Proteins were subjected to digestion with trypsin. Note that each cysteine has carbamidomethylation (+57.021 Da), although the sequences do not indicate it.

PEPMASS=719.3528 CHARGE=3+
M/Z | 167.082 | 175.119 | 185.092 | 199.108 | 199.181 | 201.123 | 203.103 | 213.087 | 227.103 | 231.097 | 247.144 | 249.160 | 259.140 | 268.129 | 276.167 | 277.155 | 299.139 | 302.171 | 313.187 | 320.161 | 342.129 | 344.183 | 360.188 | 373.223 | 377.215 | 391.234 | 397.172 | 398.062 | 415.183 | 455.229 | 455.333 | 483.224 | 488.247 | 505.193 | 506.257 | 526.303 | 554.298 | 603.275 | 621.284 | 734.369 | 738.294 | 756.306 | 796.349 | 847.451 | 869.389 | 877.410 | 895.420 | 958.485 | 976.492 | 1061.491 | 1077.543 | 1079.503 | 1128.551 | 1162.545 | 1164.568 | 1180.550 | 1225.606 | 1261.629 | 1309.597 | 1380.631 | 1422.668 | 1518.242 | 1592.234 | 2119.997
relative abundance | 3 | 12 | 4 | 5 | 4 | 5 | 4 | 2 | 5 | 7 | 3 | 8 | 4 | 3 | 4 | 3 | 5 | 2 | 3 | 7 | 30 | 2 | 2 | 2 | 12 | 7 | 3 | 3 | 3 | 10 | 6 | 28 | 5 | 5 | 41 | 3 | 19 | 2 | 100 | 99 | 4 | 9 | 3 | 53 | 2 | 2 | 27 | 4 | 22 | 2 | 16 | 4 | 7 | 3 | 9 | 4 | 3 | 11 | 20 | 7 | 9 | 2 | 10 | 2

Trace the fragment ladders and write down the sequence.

Converting the precursor at m/z 719.3528 (3+) to neutral mass gives 2155.037 Da.

y series, C-terminal end first, starting from the mass of water plus a proton (19.018):
y1 175.119: +156.101 = R
y2 276.167: +101.048 = T
y3 377.215: +101.048 = T
y4 506.257: +129.042 = E
y5 621.284: +115.027 = D
y6 734.369: +113.085 = L/I
y7 847.451: +113.082 = L/I
y8 976.492: +129.041 = E
y9 1077.543: +101.051 = T
y10 1164.568: +87.025 = S
y11 1261.629: +97.061 = P
Step from the last y ion to MH+: 894.41 = a gap, left open

b ladder (N-terminus first), start = proton (1.007):
b? 391.234: +390.227 = a gap, left open
b? 554.298: +163.064 = Y
b? 895.420: +341.122 = a gap, left open
b? 1079.503: +184.083 = possibly P + S (order not shown)
b? 1180.550: +101.047 = T
b? 1309.597: +129.047 = E
b? 1422.668: +113.071 = L/I

So far the sequence reads [390.227]Y[341.122]PSTELLDETTR, with masses in place of the unread parts. L stands for leucine or isoleucine, which have the same mass.

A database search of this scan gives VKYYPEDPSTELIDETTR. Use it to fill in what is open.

- VKY: calculated 390.227, observed 390.227
- PED: calculated 341.122, observed 341.122
Peptide mass: 2155.032 Da (calculated).

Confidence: near certain
Labelled peaks: [(167.082, "int(PS-H2O)"), (175.119, "y1"), (185.092, "int(PS)"), (199.108, "int(PE-CO)"), (203.103, "int(TT)"), (213.087, "int(DP)"), (227.103, "int(PE)"), (231.097, "int(TE)"), (259.140, "y2-NH3"), (276.167, "y2"), (342.129, "int(PED)"), (344.183, "int(TEL)"), (360.188, "y3-NH3"), (373.223, "b3-H2O"), (377.215, "y3"), (391.234, "b3"), (415.183, "int(PSTE)"), (455.229, "int(KYY)"), (488.247, "y4-H2O"), (505.193, "int(YPED)"), (506.257, "y4"), (526.303, "a4"), (554.298, "b4"), (603.275, "y5-H2O"), (621.284, "y5"), (734.369, "y6"), (847.451, "y7"), (877.410, "b7-H2O"), (895.420, "b7"), (958.485, "y8-H2O"), (976.492, "y8"), (1061.491, "b9-H2O"), (1077.543, "y9"), (1079.503, "b9"), (1162.545, "b10-H2O"), (1164.568, "y10"), (1180.550, "b10"), (1261.629, "y11"), (1309.597, "b11"), (1422.668, "b12")]